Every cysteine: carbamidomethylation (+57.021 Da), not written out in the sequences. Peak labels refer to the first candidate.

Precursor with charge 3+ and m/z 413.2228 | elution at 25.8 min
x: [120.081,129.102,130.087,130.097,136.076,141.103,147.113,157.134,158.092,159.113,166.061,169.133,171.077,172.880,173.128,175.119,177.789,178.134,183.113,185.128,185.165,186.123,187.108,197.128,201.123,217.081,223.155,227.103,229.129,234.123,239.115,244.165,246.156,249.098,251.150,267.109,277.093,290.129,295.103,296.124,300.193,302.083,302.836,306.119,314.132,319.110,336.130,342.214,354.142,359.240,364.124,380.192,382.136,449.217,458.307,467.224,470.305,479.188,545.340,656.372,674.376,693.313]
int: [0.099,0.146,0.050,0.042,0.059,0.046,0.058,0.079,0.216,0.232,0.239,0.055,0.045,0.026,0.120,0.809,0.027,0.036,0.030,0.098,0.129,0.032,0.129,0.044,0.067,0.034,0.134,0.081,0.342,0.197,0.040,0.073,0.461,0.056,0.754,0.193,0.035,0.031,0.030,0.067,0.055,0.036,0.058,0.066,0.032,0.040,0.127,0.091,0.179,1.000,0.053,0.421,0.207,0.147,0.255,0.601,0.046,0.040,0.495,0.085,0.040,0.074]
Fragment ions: 175.119 [y1], 246.156 [y2], 359.240 [y3], 458.307 [y4], 545.340 [y5], 674.376 [y6], 251.150 [b2], 380.192 [b3], 467.224 [b4], 693.313 [b6], 158.092 [y1-NH3], 229.129 [y2-NH3], 342.214 [y3-NH3], 656.372 [y6-H2O], 449.217 [b4-H2O], 223.155 [a2], 157.134 [IA-CO internal], 159.113 [SV-CO internal], 185.128 [IA internal], 187.108 [SV internal], 217.081 [ES internal], 227.103 [PE internal], 239.115 [HE-CO internal], 249.098 [HE-H2O internal], 267.109 [HE internal], 296.124 [ESP-H2O internal], 300.193 [SVI internal], 314.132 [ESP internal], 336.130 [HES-H2O internal], 354.142 [HES internal]
Proposed sequence: IHESPESVIAR
Confidence in the match: 99%
Mods: none | Molecular formula: C53H88N16O18 | Calculated mass: 1236.6463 Da | Error: +0.3 ppm | Protein: tRNA-2-methylthio-N(6)-dimethylallyladenosine synthase (miaB, B4EV28) | Protein positions: 452-462 | Protein's organism: Proteus mirabilis | Neutral mass: 1236.647 Da | Order taken from the database: I1-H2

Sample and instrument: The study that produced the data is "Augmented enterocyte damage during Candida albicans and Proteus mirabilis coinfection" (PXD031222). The study's record names Candida albicans and Proteus mirabilis HI4320. Conditions of this sample: strain: HI4320; medium: KBM cell culture medium; treatment: none (unconditioned medium); time: 5 h. Proteins were subjected to digestion with trypsin. Source instrument: Q Exactive HF.